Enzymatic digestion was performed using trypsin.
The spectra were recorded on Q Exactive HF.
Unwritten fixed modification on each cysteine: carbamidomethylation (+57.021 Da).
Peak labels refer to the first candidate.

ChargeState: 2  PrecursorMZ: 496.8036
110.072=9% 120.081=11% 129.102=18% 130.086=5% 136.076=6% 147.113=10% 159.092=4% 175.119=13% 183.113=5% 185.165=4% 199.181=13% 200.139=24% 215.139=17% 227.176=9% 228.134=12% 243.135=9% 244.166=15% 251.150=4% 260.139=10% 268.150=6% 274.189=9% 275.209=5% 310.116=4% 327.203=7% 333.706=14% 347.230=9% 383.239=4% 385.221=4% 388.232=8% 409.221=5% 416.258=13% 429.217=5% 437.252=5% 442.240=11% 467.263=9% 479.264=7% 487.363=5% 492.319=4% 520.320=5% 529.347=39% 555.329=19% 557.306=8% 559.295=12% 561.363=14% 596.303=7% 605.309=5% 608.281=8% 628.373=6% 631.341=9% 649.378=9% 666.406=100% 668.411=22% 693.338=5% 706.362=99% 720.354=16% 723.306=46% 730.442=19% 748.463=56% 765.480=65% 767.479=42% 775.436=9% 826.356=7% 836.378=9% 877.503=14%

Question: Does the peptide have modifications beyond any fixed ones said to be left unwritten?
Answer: No, none.

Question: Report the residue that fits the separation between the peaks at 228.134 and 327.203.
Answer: Peak-to-peak difference 99.069; matches valine (V), residue mass 99.068.

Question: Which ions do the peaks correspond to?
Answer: {"y1 +R": 175.119, "y3 +LQ": 416.258, "y4 +L": 529.347, "y5 +H": 666.406, "y5 2+": 333.706, "y6 +V": 765.480, "y6 2+": 383.239, "b2 +NL": 228.134, "b3 +V": 327.203, "y5-NH3": 649.378, "a2": 200.139, "Imm-H": 110.072}

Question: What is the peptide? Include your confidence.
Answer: NLVHLLQR (99%)

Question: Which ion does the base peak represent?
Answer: The ion y5 accounts for m/z 666.406: the last 5 residues (HLLQR), charge 1+.

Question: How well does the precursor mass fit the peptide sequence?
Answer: Calculated m/z: 496.8036; error: -0.1 ppm.

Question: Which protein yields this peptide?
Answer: quinolinate synthase (PPAR00522_LOCUS19272, A0A7S0VII0, Polytomella parva), residues 467 to 474.